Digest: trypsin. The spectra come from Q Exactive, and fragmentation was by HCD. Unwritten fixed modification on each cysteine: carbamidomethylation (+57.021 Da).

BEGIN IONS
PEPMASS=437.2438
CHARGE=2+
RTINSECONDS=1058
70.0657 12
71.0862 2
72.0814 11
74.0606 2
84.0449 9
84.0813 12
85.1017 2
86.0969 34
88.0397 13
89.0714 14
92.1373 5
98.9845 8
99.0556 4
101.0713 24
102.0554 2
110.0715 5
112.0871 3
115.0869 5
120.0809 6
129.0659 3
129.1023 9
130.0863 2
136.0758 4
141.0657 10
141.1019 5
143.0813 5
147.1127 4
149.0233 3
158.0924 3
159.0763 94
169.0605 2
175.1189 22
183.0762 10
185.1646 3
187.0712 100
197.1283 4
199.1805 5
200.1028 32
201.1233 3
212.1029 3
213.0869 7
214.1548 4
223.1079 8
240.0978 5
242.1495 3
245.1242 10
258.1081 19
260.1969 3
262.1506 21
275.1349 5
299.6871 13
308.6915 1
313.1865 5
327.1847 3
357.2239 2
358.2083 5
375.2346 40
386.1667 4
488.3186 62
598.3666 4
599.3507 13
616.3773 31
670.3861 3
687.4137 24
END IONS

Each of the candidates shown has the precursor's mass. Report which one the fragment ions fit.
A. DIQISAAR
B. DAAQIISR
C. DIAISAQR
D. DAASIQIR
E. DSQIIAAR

(B)
The b and y ions that match come to 1 for A, 10 for B, 1 for C, 6 for D and 1 for E.

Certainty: near certain, 99%
Annotation: 175.1189: y1 | 262.1506: y2 | 375.2346: y3 | 488.3186: y4 | 616.3773: y5 | 308.6915: y5^2+ | 687.4137: y6 | 187.0712: b2 | 258.1081: b3 | 386.1667: b4 | 158.0924: y1-NH3 | 245.1242: y2-NH3 | 357.2239: y3-H2O | 358.2083: y3-NH3 | 598.3666: y5-H2O | 599.3507: y5-NH3 | 299.6871: y5-H2O^2+ | 670.3861: y6-NH3 | 169.0605: b2-H2O | 240.0978: b3-H2O | 88.0397: a1 | 159.0763: a2 | 115.0869: int AA-CO | 143.0813: int AA | 200.1028: int AQ | 201.1233: int IS | 214.1548: int QI-CO | 242.1495: int QI | 313.1865: int AQI | 84.0449: immonium Q-NH3 | 86.0969: immonium L/I | 101.0713: immonium Q | 112.0871: immonium R-NH3